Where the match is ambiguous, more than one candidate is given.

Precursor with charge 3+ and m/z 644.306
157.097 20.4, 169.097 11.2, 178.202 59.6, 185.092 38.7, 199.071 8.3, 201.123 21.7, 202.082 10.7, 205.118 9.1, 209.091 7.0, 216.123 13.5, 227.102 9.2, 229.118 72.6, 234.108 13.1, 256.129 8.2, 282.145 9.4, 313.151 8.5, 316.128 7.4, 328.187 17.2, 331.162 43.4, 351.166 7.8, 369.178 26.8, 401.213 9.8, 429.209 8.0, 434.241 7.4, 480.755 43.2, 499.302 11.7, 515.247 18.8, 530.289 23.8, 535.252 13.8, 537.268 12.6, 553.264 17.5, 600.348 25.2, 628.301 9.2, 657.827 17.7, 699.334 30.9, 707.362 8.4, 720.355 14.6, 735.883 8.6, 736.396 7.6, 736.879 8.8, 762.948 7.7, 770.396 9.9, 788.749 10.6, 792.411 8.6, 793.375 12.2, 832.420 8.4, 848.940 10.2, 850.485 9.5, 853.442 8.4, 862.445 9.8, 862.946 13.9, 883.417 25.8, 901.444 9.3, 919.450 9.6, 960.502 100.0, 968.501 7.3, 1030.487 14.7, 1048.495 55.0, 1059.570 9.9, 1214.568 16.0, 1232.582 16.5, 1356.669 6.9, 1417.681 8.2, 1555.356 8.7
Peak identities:
* 234.11 = y2
* 331.16 = y3
* 515.25 = y5
* 699.33 = y7
* 883.42 = y9
* 185.09 = b2
* 256.13 = b3
* 537.27 = b6
* 832.42 = b9
* 919.45 = b10
* 1048.50 = b11
* 1232.58 = b13
* 313.15 = y3-H2O
* 901.44 = b10-H2O
* 1030.49 = b11-H2O
* 1214.57 = b13-H2O
* 157.10 = a2
* 282.15 = int(PPS)
* 369.18 = int(PSPS)
* 553.26 = int(PSPSPS)
Top candidate: SPAPPSPPTSEPSPSPSPSQ [99%]
Molecular formula: C83H127N21O32 | Cleavages seen: 10 of 19 | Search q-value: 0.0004 | Taxon: Physcomitrium patens

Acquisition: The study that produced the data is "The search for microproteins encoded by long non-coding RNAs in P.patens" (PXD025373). Sample: Physcomitrium patens. Recorded for this sample: material: gametophore; extract: endogenous peptides. Sample preparation did not include digestion with a protease. Acquisition: HCD on Q Exactive HF.